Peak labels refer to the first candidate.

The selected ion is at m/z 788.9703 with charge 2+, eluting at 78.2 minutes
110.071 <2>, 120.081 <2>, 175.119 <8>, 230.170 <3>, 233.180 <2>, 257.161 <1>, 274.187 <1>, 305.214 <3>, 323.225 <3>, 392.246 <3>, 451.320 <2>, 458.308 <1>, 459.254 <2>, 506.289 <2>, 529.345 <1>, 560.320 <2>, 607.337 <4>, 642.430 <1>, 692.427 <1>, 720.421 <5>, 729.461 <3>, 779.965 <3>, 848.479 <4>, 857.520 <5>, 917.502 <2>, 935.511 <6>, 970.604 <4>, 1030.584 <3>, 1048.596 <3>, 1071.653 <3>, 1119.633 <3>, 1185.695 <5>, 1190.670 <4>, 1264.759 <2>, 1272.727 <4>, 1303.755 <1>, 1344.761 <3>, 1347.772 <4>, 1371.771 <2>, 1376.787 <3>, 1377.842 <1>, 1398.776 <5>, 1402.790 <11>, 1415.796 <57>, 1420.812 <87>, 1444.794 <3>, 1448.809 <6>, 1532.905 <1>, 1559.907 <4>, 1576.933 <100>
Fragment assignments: y1 +R 175.12, y2 +V 274.19, y4 +AI 458.31, y5 +A 529.35, y6 +L 642.43, y7 +S 729.46, y8 +Q 857.52, y9 +I 970.60, y10 +T 1071.65, y11 +N 1185.70, b1 +[TMTpro]-S 392.25, b2 +N 506.29, b3 +T 607.34, b4 +I 720.42, b5 +Q 848.48, b6 +S 935.51, b7 +L 1048.60, b8 +A 1119.63, b9 +A 1190.67, b10 +I 1303.76, y2-NH3 257.16, b6-H2O 917.50, b7-H2O 1030.58, a4 692.43, precursor-H2O(2+) 779.97, precursor 1576.93, intact tag 305.21
Top hit: [TMTpro]-SNTIQSLAAIVR
Posterior probability: 99%
Mods: a TMTpro tag on the N-terminus; Elemental formula: C62[13C]7H122N18[15N]2O21; Calculated mass: 1575.9269 Da; Mass error: -0.5 ppm; Bonds covered: 11 of 11; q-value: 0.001; Organism: Rattus norvegicus; Measured neutral mass: 1575.926 Da; Peptide ends: one end was not made by the enzyme

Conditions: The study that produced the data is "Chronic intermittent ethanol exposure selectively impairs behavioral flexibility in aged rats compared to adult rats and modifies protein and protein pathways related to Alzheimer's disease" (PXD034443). Species: Rattus norvegicus. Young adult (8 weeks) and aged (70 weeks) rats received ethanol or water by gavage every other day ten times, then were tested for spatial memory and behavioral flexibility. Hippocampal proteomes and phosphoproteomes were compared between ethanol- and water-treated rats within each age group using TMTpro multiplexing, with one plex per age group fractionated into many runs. Sample details: material: hippocampus; time: young adult (8 weeks old at start); tmt mix: ethanol gavage and water gavage rats; fraction: 14. enzyme=trypsin. The mass spectrometer was Q Exactive HF.